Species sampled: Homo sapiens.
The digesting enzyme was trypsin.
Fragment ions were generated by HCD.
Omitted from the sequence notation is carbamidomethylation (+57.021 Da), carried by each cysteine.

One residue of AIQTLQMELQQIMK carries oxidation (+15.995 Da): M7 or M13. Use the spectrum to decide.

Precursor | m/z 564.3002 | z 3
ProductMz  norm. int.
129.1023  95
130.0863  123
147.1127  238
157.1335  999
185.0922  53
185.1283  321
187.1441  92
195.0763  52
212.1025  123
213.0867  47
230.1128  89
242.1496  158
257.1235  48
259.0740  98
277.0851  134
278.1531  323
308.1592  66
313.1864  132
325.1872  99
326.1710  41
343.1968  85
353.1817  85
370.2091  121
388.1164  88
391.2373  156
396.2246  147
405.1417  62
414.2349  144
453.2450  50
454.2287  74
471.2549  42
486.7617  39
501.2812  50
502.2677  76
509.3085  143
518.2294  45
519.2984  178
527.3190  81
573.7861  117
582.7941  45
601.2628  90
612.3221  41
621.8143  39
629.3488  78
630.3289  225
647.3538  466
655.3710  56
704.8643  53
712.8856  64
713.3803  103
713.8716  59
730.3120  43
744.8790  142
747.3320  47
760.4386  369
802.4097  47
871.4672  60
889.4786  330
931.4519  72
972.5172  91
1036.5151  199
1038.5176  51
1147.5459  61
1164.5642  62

AIQTLQM[Oxidation]ELQQIMK, with M7 as the site. Looking at y5 at 647.3538, y6 at 760.4386 and y7 at 889.4786, the match is with M7, not with M13.

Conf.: 99%
Explained peaks: y1 147.1127 | y2 278.1531 | y3 391.2373 | y4 519.2984 | y5 647.3538 | y6 760.4386 | y7 889.4786 | y8 1036.5151 | y9 1164.5642 | y9++ 582.7941 | b2 185.1283 | b3 313.1864 | b4 414.2349 | b5 527.3190 | b6 655.3710 | b7 802.4097 | b8 931.4519 | y1-H2O 129.1023 | y1-NH3 130.0863 | y4-H2O 501.2812 | y4-NH3 502.2677 | y5-NH3 630.3289 | y7-H2O 871.4672 | y8-CH4SO 972.5172 | y9-NH3 1147.5459 | y9-H2O++ 573.7861 | y12-H2O++ 744.8790 | b4-H2O 396.2246 | b5-H2O 509.3085 | a2 157.1335 | int QT-H2O 212.1025 | int QT 230.1128 | int IQ 242.1496 | int QQ 257.1235 | int M[Oxidation]E-H2O 259.0740 | int M[Oxidation]E 277.0851 | int IQT-H2O 325.1872 | int IQT 343.1968 | int LQQ 370.2091 | int QM[Oxidation]E 405.1417 | int QTLQ 471.2549 | int LQM[Oxidation]E 518.2294